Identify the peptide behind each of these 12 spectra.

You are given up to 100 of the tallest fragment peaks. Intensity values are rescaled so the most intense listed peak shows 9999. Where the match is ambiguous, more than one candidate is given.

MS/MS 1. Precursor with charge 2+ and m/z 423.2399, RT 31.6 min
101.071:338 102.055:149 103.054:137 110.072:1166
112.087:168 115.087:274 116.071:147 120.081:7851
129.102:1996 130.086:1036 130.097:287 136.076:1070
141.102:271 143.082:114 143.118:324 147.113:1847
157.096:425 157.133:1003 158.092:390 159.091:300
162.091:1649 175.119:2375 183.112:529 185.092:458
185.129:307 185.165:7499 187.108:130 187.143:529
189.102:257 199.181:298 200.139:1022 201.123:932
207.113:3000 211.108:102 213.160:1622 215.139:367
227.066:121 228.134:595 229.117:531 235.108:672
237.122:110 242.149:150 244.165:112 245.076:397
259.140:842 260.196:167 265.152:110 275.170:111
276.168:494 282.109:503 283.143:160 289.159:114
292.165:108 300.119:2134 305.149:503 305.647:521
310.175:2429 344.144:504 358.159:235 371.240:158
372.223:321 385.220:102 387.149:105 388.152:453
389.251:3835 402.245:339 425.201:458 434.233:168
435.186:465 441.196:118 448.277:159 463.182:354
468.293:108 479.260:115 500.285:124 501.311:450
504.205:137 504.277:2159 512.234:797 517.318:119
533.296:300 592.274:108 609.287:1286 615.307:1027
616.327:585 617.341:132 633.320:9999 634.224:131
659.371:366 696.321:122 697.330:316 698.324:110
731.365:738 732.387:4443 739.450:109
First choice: IVEDLTR
Confidence: 0.99
Matched peaks: 102.06: imm. E, 112.09: imm. R-NH3, 158.09: y1-NH3, 175.12: y1, 185.17: a2, 187.14: internal LT-CO, 201.12: internal VE-CO, 211.11: internal VE-H2O, 213.16: b2, 215.14: internal LT, 227.07: internal ED-H2O, 229.12: internal VE, 245.08: internal ED, 259.14: y2-NH3, 276.17: y2, 344.14: internal VED, 358.16: internal EDL, 371.24: y3-H2O, 372.22: y3-NH3, 389.25: y3, 504.28: y4, 615.31: y5-H2O, 633.32: y5, 732.39: y6

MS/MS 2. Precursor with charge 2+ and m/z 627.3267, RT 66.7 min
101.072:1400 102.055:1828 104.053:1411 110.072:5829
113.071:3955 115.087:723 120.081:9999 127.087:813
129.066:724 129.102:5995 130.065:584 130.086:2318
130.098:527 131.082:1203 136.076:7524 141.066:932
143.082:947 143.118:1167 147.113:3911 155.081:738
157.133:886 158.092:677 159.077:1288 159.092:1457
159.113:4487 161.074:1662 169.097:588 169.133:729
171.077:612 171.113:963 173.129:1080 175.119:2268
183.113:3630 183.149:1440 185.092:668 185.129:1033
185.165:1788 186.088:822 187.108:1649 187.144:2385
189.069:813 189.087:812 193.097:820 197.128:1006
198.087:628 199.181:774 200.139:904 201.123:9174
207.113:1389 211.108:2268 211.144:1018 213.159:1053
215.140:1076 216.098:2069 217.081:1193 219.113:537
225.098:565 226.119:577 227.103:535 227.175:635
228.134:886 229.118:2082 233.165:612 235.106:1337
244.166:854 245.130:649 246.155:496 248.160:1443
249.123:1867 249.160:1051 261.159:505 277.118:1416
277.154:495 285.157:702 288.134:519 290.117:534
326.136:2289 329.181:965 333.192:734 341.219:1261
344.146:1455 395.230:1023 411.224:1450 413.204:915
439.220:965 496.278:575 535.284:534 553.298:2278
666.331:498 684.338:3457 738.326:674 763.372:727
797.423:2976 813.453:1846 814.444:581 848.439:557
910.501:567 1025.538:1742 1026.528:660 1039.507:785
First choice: EVDILMGTFTK
Confidence: 0.99
Matched peaks: 102.06: a1, 104.05: imm. M, 120.08: imm. F, 129.10: y1-H2O, 130.09: y1-NH3, 147.11: y1, 201.12: a2, 211.11: b2-H2O, 229.12: b2, 248.16: y2, 277.15: y5 2+, 290.12: internal MGT, 326.14: b3-H2O, 344.15: b3, 395.23: y3, 439.22: b4-H2O, 496.28: y4, 535.28: y5-H2O, 553.30: y5, 666.33: y6-H2O, 684.34: y6, 797.42: y7, 910.50: y8, 1025.54: y9

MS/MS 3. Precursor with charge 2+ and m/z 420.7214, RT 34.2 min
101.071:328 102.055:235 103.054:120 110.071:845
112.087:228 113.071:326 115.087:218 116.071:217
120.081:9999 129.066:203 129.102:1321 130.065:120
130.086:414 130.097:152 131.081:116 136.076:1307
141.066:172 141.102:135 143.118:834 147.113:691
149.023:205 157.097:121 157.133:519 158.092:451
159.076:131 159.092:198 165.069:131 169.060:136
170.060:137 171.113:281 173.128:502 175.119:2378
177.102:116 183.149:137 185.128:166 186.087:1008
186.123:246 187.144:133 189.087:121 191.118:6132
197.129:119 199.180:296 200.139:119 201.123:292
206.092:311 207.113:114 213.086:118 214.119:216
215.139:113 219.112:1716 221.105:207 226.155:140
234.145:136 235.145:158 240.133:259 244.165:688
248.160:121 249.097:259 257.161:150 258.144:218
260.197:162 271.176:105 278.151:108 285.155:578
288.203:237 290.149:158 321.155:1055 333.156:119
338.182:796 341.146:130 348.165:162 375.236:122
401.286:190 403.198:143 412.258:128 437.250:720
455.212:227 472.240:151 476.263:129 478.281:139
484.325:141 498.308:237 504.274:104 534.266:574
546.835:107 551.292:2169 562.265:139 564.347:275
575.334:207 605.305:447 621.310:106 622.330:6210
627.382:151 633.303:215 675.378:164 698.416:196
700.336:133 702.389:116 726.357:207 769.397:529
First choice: AFANVYR
Confidence: 0.99
Matched peaks: 112.09: imm. R-NH3, 120.08: imm. F, 136.08: imm. Y, 158.09: y1-NH3, 175.12: y1, 186.09: internal AN, 186.12: internal NV-CO, 191.12: a2, 214.12: internal NV, 219.11: b2, 285.16: internal ANV, 290.15: b3, 321.16: y2-NH3, 333.16: internal FAN, 338.18: y2, 437.25: y3, 534.27: y4-NH3, 551.29: y4, 605.31: y5-NH3, 622.33: y5, 769.40: y6

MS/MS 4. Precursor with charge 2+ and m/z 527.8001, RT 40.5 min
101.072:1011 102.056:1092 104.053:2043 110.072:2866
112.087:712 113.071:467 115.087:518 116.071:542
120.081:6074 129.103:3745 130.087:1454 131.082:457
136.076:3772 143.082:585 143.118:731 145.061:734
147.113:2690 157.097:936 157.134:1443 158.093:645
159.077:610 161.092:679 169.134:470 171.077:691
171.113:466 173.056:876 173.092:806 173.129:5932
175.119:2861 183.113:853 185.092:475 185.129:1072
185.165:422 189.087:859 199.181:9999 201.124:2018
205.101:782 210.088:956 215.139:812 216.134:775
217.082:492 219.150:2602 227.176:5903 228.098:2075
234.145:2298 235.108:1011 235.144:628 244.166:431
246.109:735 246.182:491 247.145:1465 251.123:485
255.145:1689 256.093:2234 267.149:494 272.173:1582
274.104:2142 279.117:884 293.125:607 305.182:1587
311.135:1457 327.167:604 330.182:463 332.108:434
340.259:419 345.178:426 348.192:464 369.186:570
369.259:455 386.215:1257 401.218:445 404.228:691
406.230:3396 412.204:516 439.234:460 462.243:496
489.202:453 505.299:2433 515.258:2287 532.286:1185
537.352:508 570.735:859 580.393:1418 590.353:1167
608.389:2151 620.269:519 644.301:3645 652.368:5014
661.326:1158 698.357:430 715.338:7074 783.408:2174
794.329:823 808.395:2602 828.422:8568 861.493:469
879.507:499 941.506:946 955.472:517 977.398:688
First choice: LLLAEENPR
Confidence: 0.99
Matched peaks: 102.06: imm. E, 112.09: imm. R-NH3, 158.09: y1-NH3, 175.12: y1, 199.18: a2, 227.18: b2, 255.15: y2-NH3, 272.17: y2, 340.26: b3, 369.19: y3-NH3, 386.22: y3, 515.26: y4, 644.30: y5, 715.34: y6, 828.42: y7, 941.51: y8

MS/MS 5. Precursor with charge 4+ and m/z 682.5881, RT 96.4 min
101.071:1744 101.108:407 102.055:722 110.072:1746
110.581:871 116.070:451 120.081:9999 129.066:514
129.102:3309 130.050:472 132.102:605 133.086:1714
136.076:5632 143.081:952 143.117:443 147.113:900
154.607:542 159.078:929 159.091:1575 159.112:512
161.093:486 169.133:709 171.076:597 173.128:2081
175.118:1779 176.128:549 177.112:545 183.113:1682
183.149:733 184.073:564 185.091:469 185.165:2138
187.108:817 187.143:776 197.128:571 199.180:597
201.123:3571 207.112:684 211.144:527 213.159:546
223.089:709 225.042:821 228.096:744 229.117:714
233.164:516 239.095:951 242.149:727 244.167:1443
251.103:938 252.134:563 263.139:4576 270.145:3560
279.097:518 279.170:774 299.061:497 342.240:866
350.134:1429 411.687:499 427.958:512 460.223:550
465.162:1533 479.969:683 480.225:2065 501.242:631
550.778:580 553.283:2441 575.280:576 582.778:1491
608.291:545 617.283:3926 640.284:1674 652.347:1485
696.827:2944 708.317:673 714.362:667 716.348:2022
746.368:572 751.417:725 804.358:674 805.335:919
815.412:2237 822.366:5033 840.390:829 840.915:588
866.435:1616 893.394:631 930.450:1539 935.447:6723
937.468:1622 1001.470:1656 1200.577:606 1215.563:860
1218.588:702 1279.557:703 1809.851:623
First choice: KTESFDNLLSTVIDYADVVHSM(+15.99)AR
Confidence: 0.99
Matched peaks: 101.11: a1, 102.06: imm. E, 110.07: imm. H, 120.08: imm. F, 136.08: imm. Y, 173.13: internal LS-CO, 175.12: y1, 183.11: internal LS-H2O, 185.17: internal VI-CO, 201.12: internal LS, 213.16: internal VI, 229.12: internal ID, 251.10: internal DY-CO, 279.10: internal DY, 350.13: internal SFD, 411.69: b7 2+, 465.16: internal DYAD, 480.23: y4, 501.24: y9 2+, 550.78: y10-CH4SO 2+, 553.28: y5-CH4SO, 575.28: b5-H2O, 582.78: y10 2+, 608.29: y11-CH4SO 2+, 617.28: y5, 640.28: y11 2+, 652.35: y6-CH4SO, 696.83: y12 2+, 708.32: b6, 714.36: y13-CH4SO 2+, 716.35: y6, 746.37: y13 2+, 751.42: y7-CH4SO, 804.36: b7-H2O, 805.34: b7-NH3, 815.41: y7, 822.37: b7, 840.39: y15 2+, 930.45: y8, 935.45: b8, 1001.47: y9, 1215.56: y11-CH4SO, 1218.59: b11-H2O, 1279.56: y11

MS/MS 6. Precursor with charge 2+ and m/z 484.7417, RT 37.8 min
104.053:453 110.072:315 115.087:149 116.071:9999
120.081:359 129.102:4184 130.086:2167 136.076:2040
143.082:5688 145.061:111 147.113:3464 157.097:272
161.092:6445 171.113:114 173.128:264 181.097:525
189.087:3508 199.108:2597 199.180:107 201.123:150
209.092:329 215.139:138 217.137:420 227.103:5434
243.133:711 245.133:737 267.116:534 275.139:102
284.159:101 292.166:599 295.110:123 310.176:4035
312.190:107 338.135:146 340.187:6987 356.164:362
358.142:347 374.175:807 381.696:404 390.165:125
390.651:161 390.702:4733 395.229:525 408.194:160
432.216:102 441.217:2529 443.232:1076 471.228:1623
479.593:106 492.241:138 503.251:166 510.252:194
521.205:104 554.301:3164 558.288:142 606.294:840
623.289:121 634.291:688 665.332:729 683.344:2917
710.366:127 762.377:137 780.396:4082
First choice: STPELMYK
Confidence: 0.99
Matched peaks: 104.05: imm. M, 129.10: y1-H2O, 130.09: y1-NH3, 136.08: imm. Y, 147.11: y1, 161.09: a2, 171.11: internal TP-CO, 181.10: internal TP-H2O, 189.09: b2, 199.11: internal TP, 209.09: internal PE-H2O, 215.14: internal EL-CO, 217.14: internal LM-CO, 227.10: internal PE, 243.13: internal EL, 245.13: internal LM, 267.12: internal MY-CO, 292.17: y2-H2O, 295.11: internal MY, 310.18: y2, 340.19: internal PEL, 356.16: internal ELM-H2O, 374.18: internal ELM, 381.70: y6-H2O 2+, 390.70: y6 2+, 408.19: internal LMY, 432.22: y7-H2O 2+, 441.22: y3, 471.23: internal PELM, 510.25: b5-H2O, 554.30: y4, 634.29: internal PELMY, 665.33: y5-H2O, 683.34: y5, 780.40: y6

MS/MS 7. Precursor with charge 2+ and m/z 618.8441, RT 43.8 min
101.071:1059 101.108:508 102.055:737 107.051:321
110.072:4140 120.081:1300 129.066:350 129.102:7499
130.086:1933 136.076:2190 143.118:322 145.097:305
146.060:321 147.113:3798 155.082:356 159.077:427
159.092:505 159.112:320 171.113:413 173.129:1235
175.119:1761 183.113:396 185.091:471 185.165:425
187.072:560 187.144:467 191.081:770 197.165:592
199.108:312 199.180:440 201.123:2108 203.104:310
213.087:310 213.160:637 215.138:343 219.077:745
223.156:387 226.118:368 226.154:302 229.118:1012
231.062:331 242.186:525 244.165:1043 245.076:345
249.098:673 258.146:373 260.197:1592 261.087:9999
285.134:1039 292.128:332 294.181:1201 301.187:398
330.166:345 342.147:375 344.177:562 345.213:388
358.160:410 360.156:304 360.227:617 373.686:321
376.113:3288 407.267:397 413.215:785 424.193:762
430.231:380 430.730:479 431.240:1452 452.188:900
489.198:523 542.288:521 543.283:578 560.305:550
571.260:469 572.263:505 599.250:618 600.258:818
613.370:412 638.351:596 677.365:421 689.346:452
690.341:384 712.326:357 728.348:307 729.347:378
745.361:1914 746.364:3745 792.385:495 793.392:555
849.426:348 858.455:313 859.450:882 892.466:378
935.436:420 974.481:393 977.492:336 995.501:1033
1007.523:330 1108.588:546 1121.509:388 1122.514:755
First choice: KLDELSYQLK
Confidence: 0.90
Matched peaks: 101.07: imm. Q, 101.11: a1, 102.06: imm. E, 129.10: y1-H2O, 130.09: y1-NH3, 136.08: imm. Y, 147.11: y1, 242.19: b2, 260.20: y2, 638.35: y5, 977.49: b8, 995.50: y8, 1108.59: y9

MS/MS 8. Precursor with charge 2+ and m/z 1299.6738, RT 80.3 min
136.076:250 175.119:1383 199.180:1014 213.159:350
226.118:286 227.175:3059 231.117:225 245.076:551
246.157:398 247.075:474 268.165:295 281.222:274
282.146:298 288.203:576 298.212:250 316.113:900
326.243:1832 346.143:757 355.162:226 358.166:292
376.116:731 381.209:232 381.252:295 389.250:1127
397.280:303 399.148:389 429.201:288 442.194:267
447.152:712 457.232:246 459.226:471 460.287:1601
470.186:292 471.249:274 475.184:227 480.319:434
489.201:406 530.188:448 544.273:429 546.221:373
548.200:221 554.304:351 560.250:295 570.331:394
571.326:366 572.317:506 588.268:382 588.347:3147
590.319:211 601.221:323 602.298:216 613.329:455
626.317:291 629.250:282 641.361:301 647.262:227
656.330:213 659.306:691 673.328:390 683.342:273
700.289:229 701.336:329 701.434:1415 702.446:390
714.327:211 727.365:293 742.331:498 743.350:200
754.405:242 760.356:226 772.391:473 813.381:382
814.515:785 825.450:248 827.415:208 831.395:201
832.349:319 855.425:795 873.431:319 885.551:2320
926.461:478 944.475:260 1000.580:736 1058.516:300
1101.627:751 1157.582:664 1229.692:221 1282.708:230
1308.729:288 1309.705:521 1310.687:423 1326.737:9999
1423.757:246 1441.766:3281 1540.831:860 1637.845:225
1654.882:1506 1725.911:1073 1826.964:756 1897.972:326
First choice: ILVMDEATANVDPQTDALIQATIR
Confidence: 0.99
Matched peaks: 175.12: y1, 199.18: a2, 213.16: internal LV, 226.12: internal PQ, 227.18: b2, 231.12: internal VM, 245.08: internal DE, 247.08: internal MD, 288.20: y2, 298.21: internal ALI, 316.11: internal DEA, 326.24: b3, 346.14: internal VMD, 376.12: internal MDE, 389.25: y3, 442.19: internal DPQT, 447.15: internal MDEA, 459.23: internal LVMD, 460.29: y4, 475.18: internal VMDE, 554.30: b5-H2O, 570.33: y5-H2O, 571.33: y5-NH3, 588.35: y5, 626.32: internal PQTDAL, 683.34: b6-H2O, 701.43: y6, 772.39: b7, 814.52: y7, 855.43: b8-H2O, 873.43: b8, 885.55: y8, 926.46: b9-H2O, 944.48: b9, 1000.58: y9, 1058.52: b10, 1101.63: y10, 1157.58: b11, 1229.69: y11, 1308.73: y12-H2O, 1309.71: y12-NH3, 1326.74: y12, 1423.76: y13-H2O, 1441.77: y13, 1540.83: y14, 1637.85: y15-NH3, 1654.88: y15, 1725.91: y16, 1826.96: y17

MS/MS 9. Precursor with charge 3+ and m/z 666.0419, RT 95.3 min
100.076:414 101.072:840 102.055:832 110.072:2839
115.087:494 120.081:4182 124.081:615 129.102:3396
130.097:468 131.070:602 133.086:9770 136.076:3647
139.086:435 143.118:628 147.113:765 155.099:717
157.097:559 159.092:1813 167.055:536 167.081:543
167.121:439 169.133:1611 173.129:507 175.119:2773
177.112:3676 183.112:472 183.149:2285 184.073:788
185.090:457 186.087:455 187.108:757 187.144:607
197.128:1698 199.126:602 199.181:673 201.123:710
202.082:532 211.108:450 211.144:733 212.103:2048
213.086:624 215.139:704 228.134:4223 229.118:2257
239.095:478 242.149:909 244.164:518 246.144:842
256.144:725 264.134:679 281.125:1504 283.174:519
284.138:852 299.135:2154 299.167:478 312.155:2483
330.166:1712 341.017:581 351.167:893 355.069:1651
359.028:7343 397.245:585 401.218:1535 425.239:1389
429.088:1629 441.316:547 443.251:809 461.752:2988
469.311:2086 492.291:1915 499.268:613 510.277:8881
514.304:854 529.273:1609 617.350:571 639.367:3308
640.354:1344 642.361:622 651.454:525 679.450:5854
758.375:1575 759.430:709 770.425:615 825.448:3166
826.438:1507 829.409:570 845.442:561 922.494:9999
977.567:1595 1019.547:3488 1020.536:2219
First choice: KLNIPLPNSPPWFGIFR
Confidence: 0.99
Matched peaks: 120.08: imm. F, 159.09: imm. W, 175.12: y1, 281.13: internal PNS-H2O, 299.14: internal PNS, 441.32: a4, 461.75: y7 2+, 469.31: b4, 492.29: y4, 510.28: y8 2+, 639.37: y5, 651.45: a6, 679.45: b6, 825.45: y6, 922.49: y7, 977.57: b9, 1019.55: y8

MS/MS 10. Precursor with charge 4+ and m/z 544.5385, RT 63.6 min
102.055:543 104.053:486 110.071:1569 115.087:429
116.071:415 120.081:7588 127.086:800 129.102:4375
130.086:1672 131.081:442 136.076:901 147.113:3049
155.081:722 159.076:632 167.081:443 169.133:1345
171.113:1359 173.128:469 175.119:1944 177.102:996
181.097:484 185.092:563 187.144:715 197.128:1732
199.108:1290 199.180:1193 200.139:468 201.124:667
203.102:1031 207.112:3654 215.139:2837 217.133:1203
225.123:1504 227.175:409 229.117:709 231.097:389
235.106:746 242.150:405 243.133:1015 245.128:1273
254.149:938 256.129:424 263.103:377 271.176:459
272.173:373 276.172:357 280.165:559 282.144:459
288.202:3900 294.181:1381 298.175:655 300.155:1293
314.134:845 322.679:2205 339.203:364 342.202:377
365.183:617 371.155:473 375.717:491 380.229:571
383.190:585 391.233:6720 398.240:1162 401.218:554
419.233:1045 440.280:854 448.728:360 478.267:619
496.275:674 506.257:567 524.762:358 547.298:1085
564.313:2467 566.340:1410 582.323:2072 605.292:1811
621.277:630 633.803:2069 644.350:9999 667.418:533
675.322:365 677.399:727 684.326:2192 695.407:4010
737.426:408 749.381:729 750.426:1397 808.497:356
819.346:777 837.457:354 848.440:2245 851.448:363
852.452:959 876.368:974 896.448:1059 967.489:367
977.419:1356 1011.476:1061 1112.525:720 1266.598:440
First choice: KAPTPSLITGPTDFKDDPFK
Confidence: 0.99
Matched peaks: 120.08: imm. F, 129.10: y1-H2O, 130.09: y1-NH3, 147.11: y1, 200.14: b2, 256.13: internal TGP, 276.17: y2-H2O, 280.17: b3-NH3, 294.18: y2, 298.18: internal PSL, 314.13: internal PTD, 339.20: b7-H2O 2+, 371.16: internal GPTD, 380.23: b4-H2O, 383.19: internal PTPS, 391.23: y3, 398.24: b4, 448.73: y7 2+, 478.27: b5-NH3, 496.28: internal PTPSL, 506.26: y4, 564.31: b6-H2O, 582.32: b6, 605.29: y10 2+, 633.80: y11 2+, 675.32: y12-H2O 2+, 677.40: b7-H2O, 684.33: y12 2+, 695.41: b7, 749.38: y6, 808.50: b8, 896.45: y7, 1011.48: y8, 1112.53: y9, 1266.60: y11

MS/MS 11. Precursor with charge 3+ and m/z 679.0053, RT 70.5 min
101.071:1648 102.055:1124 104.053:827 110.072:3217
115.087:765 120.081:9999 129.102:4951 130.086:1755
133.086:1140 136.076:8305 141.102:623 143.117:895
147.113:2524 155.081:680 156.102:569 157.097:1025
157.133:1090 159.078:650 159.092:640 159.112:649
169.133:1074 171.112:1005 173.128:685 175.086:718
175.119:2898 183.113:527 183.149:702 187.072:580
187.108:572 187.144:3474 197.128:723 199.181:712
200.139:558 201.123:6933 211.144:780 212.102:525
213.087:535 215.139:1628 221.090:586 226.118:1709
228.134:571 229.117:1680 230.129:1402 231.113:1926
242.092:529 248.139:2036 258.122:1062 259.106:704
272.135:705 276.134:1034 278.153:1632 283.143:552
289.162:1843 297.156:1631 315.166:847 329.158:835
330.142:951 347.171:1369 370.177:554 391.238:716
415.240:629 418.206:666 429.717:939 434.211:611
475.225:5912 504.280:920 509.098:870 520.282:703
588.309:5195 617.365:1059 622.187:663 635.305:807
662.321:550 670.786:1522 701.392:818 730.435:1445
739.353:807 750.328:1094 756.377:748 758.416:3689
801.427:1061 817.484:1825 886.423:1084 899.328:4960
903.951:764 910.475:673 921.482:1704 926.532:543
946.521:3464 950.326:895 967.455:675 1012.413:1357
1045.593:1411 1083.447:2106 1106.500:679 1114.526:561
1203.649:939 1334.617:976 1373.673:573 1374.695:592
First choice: DIPQAHGTFFYGIIGENR
Confidence: 0.99
Matched peaks: 101.07: imm. Q, 102.06: imm. E, 110.07: imm. H, 120.08: imm. F, 136.08: imm. Y, 175.12: y1, 201.12: a2, 229.12: b2, 272.14: y2-NH3, 289.16: y2, 297.16: internal PQA, 418.21: y3, 434.21: internal PQAH, 475.23: y4, 588.31: y5, 662.32: b6, 701.39: y6, 758.42: y7, 903.95: y16 2+, 921.48: y8, 967.46: b9, 1114.53: b10, 1334.62: b12, 1373.67: y12

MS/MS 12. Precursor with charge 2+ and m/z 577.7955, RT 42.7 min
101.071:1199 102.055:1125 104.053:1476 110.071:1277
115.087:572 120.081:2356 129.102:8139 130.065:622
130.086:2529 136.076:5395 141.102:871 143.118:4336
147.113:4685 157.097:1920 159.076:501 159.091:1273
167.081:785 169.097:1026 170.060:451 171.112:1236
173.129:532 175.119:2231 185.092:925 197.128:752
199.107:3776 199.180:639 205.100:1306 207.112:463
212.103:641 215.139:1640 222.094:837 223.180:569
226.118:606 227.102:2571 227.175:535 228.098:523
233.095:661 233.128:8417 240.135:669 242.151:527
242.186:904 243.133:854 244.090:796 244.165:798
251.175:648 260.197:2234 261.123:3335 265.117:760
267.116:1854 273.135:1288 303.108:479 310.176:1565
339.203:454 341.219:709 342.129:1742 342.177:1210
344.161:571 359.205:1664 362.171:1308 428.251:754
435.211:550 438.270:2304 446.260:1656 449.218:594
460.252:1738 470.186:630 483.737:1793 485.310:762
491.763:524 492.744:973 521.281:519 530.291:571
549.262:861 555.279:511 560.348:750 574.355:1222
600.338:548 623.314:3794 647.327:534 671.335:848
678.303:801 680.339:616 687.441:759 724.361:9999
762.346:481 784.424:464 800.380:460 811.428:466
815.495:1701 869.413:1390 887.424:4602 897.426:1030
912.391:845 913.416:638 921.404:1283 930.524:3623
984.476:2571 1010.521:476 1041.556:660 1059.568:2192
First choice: GIPYTYTPSR
Confidence: 0.99
Matched peaks: 136.08: imm. Y, 143.12: a2, 171.11: b2, 175.12: y1, 342.18: y3-NH3, 344.16: internal PYT-H2O, 359.21: y3, 362.17: internal PYT, 435.21: y7-H2O 2+, 460.25: y4, 483.74: y8-H2O 2+, 492.74: y8 2+, 623.31: y5, 724.36: y6, 869.41: y7-H2O, 887.42: y7, 984.48: y8

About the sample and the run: The sample analysed here came from Drosophila melanogaster. Protein digestion was performed with trypsin. Instrument: Q Exactive (fragmentation by HCD).